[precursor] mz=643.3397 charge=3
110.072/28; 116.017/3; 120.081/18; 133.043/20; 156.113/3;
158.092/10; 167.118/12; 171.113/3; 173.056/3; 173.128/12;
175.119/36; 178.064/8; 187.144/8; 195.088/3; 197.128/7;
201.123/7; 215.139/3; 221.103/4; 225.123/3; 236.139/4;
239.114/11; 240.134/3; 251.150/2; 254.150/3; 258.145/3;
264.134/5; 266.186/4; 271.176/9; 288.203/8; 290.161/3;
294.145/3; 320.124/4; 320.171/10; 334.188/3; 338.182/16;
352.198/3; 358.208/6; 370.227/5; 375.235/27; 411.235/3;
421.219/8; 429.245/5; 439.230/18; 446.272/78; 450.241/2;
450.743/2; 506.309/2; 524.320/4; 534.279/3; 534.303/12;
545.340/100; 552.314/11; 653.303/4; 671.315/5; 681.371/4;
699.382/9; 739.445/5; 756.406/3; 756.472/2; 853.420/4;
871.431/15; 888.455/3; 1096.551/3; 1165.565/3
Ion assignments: -
Best match: unidentified
Neutral mass: 1926.997 Da

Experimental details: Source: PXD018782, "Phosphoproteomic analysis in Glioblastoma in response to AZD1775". The biological material was derived from Homo sapiens. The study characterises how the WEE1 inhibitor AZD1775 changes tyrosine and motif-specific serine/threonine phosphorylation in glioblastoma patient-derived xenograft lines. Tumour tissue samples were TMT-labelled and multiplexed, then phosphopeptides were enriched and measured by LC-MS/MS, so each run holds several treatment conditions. Conditions of this sample: strain: patient-derived xenograft line GBM84; material: glioblastoma xenograft tumour tissue; health: glioblastoma; method: TMT10plex labelling. The digest was prepared with trypsin. MS2 fragmentation method: HCD.